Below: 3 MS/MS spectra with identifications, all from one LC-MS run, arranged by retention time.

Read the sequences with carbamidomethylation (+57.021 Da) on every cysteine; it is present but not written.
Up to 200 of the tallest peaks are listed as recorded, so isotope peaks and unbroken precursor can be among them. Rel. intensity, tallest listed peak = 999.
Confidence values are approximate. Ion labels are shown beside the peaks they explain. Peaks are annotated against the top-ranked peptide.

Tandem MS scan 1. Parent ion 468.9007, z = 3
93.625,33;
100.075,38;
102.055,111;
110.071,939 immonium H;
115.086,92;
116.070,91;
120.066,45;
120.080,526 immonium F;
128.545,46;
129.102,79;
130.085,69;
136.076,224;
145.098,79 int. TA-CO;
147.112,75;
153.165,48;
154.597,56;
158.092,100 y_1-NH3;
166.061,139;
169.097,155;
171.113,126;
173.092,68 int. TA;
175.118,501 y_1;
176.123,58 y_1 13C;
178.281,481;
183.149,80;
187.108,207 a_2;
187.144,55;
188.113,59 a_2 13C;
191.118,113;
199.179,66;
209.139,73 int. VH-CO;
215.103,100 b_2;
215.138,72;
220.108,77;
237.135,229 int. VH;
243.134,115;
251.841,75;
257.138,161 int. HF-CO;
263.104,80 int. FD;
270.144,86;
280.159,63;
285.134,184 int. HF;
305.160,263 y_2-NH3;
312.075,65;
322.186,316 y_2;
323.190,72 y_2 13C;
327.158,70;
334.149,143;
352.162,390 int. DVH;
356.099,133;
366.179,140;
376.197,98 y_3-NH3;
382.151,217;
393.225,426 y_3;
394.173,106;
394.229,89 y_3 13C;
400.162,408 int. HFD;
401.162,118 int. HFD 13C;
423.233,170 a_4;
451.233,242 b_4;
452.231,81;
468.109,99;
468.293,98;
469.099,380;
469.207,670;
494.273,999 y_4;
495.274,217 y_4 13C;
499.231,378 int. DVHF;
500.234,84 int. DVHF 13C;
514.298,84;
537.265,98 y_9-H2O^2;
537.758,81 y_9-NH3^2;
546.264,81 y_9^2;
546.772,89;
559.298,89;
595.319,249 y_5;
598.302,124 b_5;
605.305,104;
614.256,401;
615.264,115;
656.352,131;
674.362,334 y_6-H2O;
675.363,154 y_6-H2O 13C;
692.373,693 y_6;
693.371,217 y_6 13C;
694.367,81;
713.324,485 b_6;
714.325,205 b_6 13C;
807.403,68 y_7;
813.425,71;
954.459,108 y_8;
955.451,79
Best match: VDVHFDPTTAFR
Reliability: high, 99%
Could also be: n/a
Formula: C64H93N17O19 | Calculated monoisotopic mass: 1403.6834 Da | Precursor mass error: -2.2 ppm | Residues the ladder does not order: V1-D2

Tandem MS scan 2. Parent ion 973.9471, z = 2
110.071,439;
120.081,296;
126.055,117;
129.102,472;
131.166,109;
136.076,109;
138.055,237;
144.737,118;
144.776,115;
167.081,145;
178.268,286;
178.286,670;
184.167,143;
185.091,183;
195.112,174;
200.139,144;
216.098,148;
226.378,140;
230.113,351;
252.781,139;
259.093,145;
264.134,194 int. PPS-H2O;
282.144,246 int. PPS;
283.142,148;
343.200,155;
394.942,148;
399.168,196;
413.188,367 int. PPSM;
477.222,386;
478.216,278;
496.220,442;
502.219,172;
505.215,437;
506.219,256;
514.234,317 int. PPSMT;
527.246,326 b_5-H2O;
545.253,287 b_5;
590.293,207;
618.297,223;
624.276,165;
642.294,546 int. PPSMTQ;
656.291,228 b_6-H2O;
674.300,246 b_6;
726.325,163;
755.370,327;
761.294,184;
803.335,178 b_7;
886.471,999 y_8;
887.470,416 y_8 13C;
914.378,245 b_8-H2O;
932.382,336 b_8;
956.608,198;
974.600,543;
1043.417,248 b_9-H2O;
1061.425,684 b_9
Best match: ETAKDEEEEPPSMTQLL
Reliability: fairly high, 90%
Could also be: n/a
Formula: C81H131N19O34S | Calculated monoisotopic mass: 1945.8827 Da | Precursor mass error: -1.5 ppm | Residues the ladder does not order: E1-D5, P10-L17

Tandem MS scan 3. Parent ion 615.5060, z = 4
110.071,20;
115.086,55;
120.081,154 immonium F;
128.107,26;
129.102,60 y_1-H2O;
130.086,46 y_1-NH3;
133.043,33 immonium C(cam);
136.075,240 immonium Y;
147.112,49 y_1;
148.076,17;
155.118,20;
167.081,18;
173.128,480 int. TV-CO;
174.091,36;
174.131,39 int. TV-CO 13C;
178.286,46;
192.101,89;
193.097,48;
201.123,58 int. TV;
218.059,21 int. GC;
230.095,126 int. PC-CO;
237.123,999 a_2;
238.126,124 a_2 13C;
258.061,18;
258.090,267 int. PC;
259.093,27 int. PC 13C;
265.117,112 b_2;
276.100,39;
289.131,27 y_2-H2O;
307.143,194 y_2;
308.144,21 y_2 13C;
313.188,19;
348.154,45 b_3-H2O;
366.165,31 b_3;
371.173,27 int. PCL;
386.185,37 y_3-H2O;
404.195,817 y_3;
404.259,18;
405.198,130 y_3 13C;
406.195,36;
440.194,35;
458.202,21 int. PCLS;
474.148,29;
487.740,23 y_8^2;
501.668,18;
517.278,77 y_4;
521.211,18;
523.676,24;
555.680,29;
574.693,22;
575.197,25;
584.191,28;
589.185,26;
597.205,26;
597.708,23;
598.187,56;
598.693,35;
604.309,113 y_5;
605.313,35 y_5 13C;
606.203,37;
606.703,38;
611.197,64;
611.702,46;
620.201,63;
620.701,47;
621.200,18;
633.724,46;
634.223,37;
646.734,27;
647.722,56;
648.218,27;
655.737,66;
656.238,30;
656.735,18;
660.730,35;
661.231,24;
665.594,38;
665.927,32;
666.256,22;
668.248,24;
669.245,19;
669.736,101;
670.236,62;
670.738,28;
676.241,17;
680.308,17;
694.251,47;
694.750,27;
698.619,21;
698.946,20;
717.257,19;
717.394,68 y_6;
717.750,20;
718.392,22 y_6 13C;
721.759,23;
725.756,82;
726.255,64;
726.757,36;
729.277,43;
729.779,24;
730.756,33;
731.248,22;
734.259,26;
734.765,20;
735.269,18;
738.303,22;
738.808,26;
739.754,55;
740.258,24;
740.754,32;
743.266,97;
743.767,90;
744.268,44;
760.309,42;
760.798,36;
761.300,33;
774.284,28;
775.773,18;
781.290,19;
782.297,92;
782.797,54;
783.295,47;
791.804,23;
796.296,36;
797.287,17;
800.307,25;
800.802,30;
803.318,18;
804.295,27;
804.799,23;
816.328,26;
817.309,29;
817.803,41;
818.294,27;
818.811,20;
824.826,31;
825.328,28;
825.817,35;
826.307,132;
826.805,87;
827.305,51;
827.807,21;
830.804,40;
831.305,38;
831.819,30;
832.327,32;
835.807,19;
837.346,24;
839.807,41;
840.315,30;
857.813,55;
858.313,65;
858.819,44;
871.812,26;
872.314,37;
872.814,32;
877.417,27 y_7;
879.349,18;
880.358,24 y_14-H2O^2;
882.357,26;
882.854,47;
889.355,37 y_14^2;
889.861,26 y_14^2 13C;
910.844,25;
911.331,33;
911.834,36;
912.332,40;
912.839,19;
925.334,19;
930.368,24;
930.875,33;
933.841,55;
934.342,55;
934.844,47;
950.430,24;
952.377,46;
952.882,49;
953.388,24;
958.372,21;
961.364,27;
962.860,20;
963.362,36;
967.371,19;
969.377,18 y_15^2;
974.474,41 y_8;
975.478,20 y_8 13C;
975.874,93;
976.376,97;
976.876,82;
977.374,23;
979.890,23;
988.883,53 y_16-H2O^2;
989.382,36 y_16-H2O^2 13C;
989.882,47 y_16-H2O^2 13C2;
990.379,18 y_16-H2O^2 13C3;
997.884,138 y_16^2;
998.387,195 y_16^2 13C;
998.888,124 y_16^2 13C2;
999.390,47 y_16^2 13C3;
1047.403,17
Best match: TYTVGCEECTVFPCLSIPCK with a calcium ion in place of two protons (+37.947 Da); the site is not settled
Reliability: fairly high, 90%
Could also be: n/a

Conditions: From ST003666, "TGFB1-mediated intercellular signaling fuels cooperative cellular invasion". Sample origin: Homo sapiens. Digested with trypsin. Acquisition: HCD on Thermo Orbitrap Fusion Lumos Tribrid.